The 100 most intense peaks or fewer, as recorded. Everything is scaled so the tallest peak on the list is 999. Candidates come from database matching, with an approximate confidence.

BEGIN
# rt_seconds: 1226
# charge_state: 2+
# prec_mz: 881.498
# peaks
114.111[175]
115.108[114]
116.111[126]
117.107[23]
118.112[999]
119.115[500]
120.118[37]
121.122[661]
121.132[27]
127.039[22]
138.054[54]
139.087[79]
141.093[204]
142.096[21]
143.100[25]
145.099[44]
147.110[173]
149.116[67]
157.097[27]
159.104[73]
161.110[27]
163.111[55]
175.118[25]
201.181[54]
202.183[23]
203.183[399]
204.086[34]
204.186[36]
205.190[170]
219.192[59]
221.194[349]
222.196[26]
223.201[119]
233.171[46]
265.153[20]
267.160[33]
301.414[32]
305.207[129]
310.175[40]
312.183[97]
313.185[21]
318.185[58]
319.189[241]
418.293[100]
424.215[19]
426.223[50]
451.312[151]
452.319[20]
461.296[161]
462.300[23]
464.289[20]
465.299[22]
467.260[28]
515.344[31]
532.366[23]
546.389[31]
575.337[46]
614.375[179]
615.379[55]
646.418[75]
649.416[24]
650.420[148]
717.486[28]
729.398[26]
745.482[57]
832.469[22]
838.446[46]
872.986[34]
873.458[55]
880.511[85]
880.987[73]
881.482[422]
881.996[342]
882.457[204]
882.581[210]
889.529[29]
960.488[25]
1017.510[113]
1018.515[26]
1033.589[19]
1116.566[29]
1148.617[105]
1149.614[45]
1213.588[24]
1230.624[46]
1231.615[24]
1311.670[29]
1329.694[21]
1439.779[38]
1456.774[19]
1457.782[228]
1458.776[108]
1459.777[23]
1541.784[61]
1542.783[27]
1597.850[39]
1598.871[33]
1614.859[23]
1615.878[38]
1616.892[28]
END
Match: VK(+304.21)NVGSGSDYK(+304.21) (99%)
Intensity explained: 40% | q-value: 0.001 | Protein match: glutamate carboxypeptidase II (C7M84_003149, A0A423TNU3) | Species: Penaeus vannamei | Neutral mass: 1760.981 Da | Order not fixed by the main ion series: V1-K2, G7-S8
Fragment assignments: 114.111 is tag reporter, 115.108 is tag reporter, 116.111 is tag reporter, 117.107 is tag reporter, 118.112 is tag reporter, 119.115 is tag reporter, 120.118 is tag reporter, 121.122 is tag reporter, 451.312 is y1, 452.319 is y1 M+1, 515.344 is b2-NH3, 532.366 is b2, 614.375 is y2, 615.379 is y2 M+1, 646.418 is b3, 717.486 is a4, 729.398 is y3, 745.482 is b4, 872.986 is parent-NH3^2+, 873.458 is y5, 889.529 is b6, 960.488 is y6, 1017.510 is y7, 1018.515 is y7 M+1, 1033.589 is b8, 1116.566 is y8, 1148.617 is b9, 1149.614 is b9 M+1, 1213.588 is y9-NH3, 1230.624 is y9, 1311.670 is b10

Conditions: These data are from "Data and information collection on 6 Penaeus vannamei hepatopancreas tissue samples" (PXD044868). The biological material was derived from Penaeus vannamei. Experimental condition: material: hepatopancreas; treatment: white spot syndrome virus infection; time: 12 h post infection. Proteins were proteolysed with trypsin. MS used: Q Exactive HF.